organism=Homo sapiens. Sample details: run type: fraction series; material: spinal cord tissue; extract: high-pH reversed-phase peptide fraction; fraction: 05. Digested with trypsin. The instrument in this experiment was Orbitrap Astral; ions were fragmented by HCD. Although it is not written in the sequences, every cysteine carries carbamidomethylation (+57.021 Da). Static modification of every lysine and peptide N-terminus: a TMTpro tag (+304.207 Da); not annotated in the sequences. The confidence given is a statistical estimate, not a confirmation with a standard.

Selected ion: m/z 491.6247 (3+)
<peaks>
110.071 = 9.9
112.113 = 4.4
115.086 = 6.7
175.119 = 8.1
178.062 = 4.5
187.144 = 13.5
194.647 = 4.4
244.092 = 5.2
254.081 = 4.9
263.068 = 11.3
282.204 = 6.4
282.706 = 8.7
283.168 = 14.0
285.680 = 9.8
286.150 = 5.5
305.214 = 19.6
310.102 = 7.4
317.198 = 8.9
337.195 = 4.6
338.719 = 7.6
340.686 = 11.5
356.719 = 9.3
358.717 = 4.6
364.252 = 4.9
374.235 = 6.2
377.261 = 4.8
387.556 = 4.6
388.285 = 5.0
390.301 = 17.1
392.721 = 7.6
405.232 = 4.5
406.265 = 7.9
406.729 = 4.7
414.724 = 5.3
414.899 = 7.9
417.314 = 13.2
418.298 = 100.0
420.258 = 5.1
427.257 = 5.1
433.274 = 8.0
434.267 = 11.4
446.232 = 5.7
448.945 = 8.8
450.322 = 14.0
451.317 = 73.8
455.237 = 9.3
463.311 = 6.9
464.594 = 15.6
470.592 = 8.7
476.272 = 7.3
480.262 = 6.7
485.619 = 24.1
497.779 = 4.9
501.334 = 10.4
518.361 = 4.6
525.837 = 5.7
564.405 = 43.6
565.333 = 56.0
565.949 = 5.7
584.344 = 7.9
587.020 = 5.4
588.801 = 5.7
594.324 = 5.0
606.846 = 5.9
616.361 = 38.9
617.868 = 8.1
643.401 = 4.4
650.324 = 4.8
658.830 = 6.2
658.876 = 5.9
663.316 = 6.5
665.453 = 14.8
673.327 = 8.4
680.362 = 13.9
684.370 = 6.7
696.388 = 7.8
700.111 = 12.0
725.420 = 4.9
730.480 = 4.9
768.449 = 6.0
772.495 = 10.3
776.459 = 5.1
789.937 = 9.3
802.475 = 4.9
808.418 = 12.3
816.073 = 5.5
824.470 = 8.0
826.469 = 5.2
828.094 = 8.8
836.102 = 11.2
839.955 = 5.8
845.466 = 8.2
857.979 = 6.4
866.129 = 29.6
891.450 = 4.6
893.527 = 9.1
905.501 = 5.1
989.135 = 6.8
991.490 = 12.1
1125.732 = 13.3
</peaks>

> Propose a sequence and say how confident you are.
IM[+15.9949]DQTLK
Assignment confidence: very strong
Other possibilities: nothing close

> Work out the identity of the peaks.
451.317 (y1) | 564.405 (y2) | 282.706 (y2++) | 665.453 (y3) | 418.298 (b1) | 565.333 (b2) | 680.362 (b3) | 808.418 (b4) | 501.334 (b2-CH4SO) | 616.361 (b3-CH4SO) | 845.466 (b5-CH4SO) | 891.450 (b5-H2O) | 390.301 (a1) | 485.619 (prec-H2O+++) | 305.214 (tag ion)

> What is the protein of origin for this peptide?
Isoform 3 of Tropomyosin alpha-1 chain (TPM1, P09493-3), residues 199 to 205 (other genes whose proteins hold it: 1).

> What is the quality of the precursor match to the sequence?
The mass error is -2.9 ppm, as the calculated m/z is 491.6261.

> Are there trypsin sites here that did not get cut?
Count: 0.

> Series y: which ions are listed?
y1, y2 and y3.